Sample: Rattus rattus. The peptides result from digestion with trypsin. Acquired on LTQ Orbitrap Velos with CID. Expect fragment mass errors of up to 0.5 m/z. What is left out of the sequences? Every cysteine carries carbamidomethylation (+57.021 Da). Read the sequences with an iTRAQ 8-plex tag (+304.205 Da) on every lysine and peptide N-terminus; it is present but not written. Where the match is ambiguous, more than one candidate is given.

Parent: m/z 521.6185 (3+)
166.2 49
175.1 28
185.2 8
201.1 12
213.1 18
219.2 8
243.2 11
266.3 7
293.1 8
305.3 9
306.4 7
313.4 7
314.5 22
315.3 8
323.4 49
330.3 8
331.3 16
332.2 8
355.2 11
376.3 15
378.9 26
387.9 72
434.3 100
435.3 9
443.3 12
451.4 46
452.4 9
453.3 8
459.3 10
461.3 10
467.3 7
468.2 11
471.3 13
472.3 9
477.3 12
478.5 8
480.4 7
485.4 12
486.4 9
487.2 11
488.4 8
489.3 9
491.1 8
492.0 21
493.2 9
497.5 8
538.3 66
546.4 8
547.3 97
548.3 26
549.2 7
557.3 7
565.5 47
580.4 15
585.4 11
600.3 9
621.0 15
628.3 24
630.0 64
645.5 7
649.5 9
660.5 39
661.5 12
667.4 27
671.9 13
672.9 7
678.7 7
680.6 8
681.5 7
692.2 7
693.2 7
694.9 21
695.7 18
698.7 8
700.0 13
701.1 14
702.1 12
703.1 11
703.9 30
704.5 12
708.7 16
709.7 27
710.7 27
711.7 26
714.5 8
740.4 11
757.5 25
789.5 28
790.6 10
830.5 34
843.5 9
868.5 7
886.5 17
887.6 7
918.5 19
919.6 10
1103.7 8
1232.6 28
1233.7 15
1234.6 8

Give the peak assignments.
m/z 175.1: y1 +R
m/z 331.3: y2 +R
m/z 166.2: y2 2+
m/z 266.3: y4 2+ +AE
m/z 645.5: y5 +N
m/z 323.4: y5 2+
m/z 387.9: y6 2+ +E
m/z 565.5: y9 2+ +ILE
m/z 434.3: b1 +E
m/z 547.3: b2 +I
m/z 660.5: b3 +L
m/z 789.5: b4 +E
m/z 918.5: b5 +E
m/z 1103.7: b7 +NA
m/z 1232.6: b8 +E
m/z 694.9: b9 2+ +R
m/z 313.4: y2-H2O
m/z 443.3: y3-NH3 or y7-H2O 2+
m/z 435.3: b1 13C
m/z 548.3: b2 13C
m/z 661.5: b3 13C
m/z 790.6: b4 13C
m/z 919.6: b5 13C
m/z 1233.7: b8 13C

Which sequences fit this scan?
#1 EILEENAERR: 99%

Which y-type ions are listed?
y1, y2, y4, y5, y6 and y9.

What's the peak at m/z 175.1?
Ion: y1. m/z: 175.1. Corresponds to the last residue (R), charge 1+.

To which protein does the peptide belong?
Kinesin family member 20B (Kif20b, A0A8I6AFD4, Rattus norvegicus), residues 628 to 637 (shared; other genes: 1).